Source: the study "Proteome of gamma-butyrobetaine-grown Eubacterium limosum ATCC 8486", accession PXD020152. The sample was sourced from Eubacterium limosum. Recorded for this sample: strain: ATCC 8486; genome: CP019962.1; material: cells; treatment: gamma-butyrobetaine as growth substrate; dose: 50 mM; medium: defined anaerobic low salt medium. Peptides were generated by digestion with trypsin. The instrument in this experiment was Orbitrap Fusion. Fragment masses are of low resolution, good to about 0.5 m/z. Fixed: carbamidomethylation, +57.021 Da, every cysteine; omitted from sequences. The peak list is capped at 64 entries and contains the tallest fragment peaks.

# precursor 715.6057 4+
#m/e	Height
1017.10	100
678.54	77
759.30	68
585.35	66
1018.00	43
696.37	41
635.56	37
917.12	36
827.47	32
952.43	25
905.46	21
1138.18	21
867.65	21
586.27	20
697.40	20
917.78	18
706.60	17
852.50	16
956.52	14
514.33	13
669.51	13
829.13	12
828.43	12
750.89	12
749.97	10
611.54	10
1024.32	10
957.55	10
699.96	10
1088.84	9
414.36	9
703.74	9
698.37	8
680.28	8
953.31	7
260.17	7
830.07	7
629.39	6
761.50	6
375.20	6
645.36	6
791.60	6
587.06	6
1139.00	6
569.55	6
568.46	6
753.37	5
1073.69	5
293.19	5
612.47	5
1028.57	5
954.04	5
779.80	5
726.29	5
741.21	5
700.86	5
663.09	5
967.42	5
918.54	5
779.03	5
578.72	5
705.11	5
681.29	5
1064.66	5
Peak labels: b18²⁺ 1017.10 | b18³⁺ 678.54 | b20³⁺ 759.30 | y5 585.35 | y6-H2O 696.37 | b17³⁺ 635.56 | b16²⁺ 917.12 | y7 827.47 | b17²⁺ 952.43 | b24³⁺ 905.46 | b20²⁺ 1138.18 | b23³⁺ 867.65 | y5 iso1 586.27 | y6-H2O iso1 697.40 | b15²⁺ 852.50 | y8 956.52 | y9²⁺ 514.33 | b22³⁺ 829.13 | y7 iso1 828.43 | y8 iso1 957.55 | b12²⁺ 699.96 | y7²⁺ 414.36 | y2 260.17 | y3 375.20 | b19²⁺ 1073.69 | y5²⁺ 293.19 | b14²⁺ 779.03
Best match: GKELEVHDFDEVTGFEAEIEPIDLK
Match probability: 99%
Other candidates: none
PTMs: none | Molecular formula: C128H195N29O45 | Monoisotopic mass: 2858.3862 Da | From protein: CRISPR-associated protein Csh1 (B2M23_03885, A0AAC9QSA1) | Position in protein: 300-324 | Organism: Eubacterium limosum | Precursor neutral mass: 2858.394 Da | Order not shown by the fragments: G1-V12, T13-G14, P21-I22